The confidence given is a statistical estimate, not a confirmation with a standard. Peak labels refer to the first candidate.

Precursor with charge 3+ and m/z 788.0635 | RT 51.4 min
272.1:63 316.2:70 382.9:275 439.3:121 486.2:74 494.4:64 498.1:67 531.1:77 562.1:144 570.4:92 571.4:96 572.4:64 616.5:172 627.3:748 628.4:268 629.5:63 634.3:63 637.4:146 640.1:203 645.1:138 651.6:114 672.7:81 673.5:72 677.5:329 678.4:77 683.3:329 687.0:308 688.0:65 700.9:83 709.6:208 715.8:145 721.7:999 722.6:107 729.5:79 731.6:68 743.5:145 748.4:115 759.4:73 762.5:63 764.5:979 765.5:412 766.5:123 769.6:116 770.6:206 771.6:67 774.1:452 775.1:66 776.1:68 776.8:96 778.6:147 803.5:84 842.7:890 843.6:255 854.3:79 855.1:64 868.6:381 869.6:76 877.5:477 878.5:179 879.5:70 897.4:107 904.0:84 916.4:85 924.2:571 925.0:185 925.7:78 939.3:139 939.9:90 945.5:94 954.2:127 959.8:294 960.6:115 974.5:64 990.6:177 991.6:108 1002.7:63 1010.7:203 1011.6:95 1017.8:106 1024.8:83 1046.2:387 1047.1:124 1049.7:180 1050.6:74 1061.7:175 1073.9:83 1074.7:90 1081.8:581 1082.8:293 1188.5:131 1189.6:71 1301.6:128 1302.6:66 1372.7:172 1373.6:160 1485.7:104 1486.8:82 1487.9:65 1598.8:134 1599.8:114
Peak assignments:
mz,ion
721.7,y20^3+
764.5,y7
842.7,y16^2+
627.3,y6
1081.8,y20^2+
924.2,y17^2+
877.5,y8
774.1,y15^2+
765.5,y7 13C
1046.2,b20^2+
868.6,b16^2+
683.3,y19^3+
687.0,b13^2+
959.8,y18^2+
382.9,y7^2+
628.4,y6 13C
709.6,y14^2+
640.1,y18^3+
1010.7,b19^2+
878.5,y8 13C
990.6,y9
1061.7,y10
616.5,y12^2+ or y17^3+
1372.7,b13
1373.6,b13 13C
743.5,b14^2+
562.1,y16^3+
645.1,y13^2+
1598.8,b15
1188.5,b11
1301.6,b12
954.2,b18^2+
439.3,y8^2+ or y4-NH3
1599.8,b15 13C
651.6,b12^2+
991.6,y9 13C
897.4,b17^2+
1485.7,b14
570.4,y5
1486.8,b14 13C
759.4,y21^3+
1189.6,b11 13C
316.2,b3
498.1,b5-H2O
1302.6,b12 13C
272.1,y2
Candidate: SIDEAYHEEGGIAILHGNLAPR (prob. 0.99)
Modifications: none; Precursor mass error: -1.1 ppm; Intensity explained: 68%; Cleavages seen: 19 of 21; Measured neutral mass: 2361.169 Da

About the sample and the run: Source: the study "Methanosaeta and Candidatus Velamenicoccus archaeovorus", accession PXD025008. Conditions of this sample: run type: fraction series; organism: Methanosaeta and Candidatus Velamenicoccus archaeovorus (enrichment culture); material: cells; medium: methanogenic medium with limonene as carbon source; extract: 10 000 S pellet (10kS cells); fraction: gel slice 01. Proteolysis: trypsin. Note that the data were acquired on LTQ Orbitrap Velos with CID fragmentation. MS2 resolution: low (0.5 m/z tolerance).